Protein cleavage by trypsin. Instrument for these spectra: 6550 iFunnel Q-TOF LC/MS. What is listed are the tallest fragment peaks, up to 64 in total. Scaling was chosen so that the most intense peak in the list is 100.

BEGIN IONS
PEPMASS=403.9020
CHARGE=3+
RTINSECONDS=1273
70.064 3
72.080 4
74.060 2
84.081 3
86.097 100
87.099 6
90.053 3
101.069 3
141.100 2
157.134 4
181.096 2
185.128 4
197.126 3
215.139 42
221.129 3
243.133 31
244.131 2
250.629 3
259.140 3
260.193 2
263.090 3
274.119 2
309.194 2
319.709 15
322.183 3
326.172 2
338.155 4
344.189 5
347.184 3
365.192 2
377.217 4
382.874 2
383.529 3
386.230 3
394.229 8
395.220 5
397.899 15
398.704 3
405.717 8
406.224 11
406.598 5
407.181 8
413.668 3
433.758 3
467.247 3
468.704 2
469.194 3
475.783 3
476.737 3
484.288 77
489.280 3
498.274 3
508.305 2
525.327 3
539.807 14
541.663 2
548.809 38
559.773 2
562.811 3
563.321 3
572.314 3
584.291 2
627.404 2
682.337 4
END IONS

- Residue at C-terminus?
  R (arginine).

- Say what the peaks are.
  {"525.327": "y4", "319.709": "y5^2", "377.217": "y6^2", "433.758": "y7^2", "484.288": "y8^2", "548.809": "y9^2", "243.133": "b2", "508.305": "y4-NH3", "539.807": "y9-H2O^2", "326.172": "b3-H2O", "215.139": "a2", "397.899": "parent-H2O^3", "70.064": "immonium P", "74.060": "immonium T", "86.097": "immonium L/I", "87.099": "immonium L/I iso1"}

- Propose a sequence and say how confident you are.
  IETIDLPRPR
Assignment confidence: high, 99%